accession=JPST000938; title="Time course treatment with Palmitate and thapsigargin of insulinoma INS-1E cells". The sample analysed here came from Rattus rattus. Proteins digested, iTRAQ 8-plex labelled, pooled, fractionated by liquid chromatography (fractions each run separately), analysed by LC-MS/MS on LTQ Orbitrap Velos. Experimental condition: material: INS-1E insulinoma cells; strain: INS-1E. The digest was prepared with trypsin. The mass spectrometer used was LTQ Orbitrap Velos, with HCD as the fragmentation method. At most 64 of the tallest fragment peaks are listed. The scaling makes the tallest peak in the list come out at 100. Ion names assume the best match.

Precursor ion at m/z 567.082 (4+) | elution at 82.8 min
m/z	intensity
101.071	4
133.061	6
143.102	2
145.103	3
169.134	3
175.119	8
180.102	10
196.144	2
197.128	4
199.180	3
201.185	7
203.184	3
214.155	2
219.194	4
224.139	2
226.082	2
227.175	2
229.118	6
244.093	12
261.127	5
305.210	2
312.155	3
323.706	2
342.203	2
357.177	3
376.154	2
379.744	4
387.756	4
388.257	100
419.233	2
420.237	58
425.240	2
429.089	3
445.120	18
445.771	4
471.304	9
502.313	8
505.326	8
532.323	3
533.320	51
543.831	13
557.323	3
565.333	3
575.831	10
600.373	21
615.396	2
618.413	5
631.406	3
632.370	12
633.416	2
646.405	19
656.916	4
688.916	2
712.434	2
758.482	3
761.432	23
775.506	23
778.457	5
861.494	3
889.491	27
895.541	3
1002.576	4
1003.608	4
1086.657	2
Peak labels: 175.12 [y1]; 775.51 [y4]; 388.26 [y4^2]; 445.77 [y5^2]; 1003.61 [y6]; 502.31 [y6^2]; 575.83 [y7^2]; 632.37 [y8^2]; 688.92 [y9^2]; 420.24 [b1]; 533.32 [b2]; 646.41 [b3]; 761.43 [b4]; 889.49 [b5]; 1002.58 [b6]; 758.48 [y4-17]; 379.74 [y4-17^2]; 1086.66 [y7-64]; 543.83 [y7-64^2]; 600.37 [y8-64^2]; 656.92 [y9-64^2]; 505.33 [a2]; 618.41 [a3]; 861.49 [a5]; 199.18 [internal LL-28]; 227.18 [internal LL]; 229.12 [internal LD]; 244.09 [internal DQ]; 261.13 [internal LM[+15.9949]]; 342.20 [internal LLD]; 357.18 [internal LDQ]; 376.15 [internal M[+15.9949]LD]; 101.07 [imm(Q)]; 305.21 [intact tag]
Ranked matches:
  [+304.2054]-DLLDQILM[+15.9949]LDPAK[+304.2054]R (prob. 0.99)
Modifications: an iTRAQ 8-plex tag on the N-terminus, oxidation on M8 and an iTRAQ 8-plex tag on K13
Monoisotopic mass: 2264.3024 Da
Bonds covered: 11 of 13
Neutral mass: 2264.299 Da